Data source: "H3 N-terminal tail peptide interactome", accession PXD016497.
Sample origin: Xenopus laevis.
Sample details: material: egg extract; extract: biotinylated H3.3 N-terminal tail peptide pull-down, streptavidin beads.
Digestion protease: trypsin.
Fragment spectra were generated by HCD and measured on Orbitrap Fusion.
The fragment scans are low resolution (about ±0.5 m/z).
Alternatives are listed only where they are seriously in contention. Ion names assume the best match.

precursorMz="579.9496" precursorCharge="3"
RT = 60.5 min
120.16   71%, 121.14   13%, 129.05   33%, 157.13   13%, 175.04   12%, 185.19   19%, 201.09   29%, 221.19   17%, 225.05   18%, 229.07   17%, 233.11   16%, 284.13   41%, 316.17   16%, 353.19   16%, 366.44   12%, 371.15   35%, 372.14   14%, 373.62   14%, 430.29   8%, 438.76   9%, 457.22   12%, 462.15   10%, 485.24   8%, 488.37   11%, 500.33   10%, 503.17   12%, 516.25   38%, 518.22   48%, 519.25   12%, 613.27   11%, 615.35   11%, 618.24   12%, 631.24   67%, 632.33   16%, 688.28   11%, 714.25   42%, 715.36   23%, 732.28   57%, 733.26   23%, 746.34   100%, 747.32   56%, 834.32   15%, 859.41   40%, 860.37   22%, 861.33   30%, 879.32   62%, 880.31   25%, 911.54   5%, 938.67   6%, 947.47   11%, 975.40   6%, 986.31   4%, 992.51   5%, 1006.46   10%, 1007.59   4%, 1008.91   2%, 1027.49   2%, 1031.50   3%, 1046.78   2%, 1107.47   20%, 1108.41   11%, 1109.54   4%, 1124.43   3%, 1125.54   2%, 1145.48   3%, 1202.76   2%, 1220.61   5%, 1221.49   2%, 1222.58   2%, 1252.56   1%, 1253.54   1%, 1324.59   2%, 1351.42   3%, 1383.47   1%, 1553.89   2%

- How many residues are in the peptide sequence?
  Residue count: 14.

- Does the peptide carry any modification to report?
  No, there is none to report.

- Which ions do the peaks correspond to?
  746.34 [y6] | 120.16 [imm F] | 631.24 [b5 or y5] | 879.32 [b7] | 732.28 [b6] | 747.32 [y6 13C] | 518.22 [y4] | 714.25 [b6-H2O] | 284.13 [y2] | 859.41 [y7] | 516.25 [b4] | 371.15 [y3] | 129.05 [y1-H2O] | 861.33 [b7-H2O] | 880.31 [b7 13C] | 733.26 [b6 13C] | 715.36 [b6-H2O 13C] | 860.37 [y7 13C] | 1107.47 [b9 or y9] | 316.17 [b5++ or y5++] | 353.19 [y3-H2O] | 373.62 [y6++] | 519.25 [y4 13C] | 613.27 [y5-H2O or b5-H2O] | 1006.46 [y8] | 430.29 [y7++] | 975.40 [b8-NH3] | 1220.61 [b10] | 992.51 [b8] | 1007.59 [y8 13C] | 1222.58 [y10] | 1221.49 [b10 13C]

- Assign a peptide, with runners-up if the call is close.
  KEEEDTFLDLFSHK (almost certain)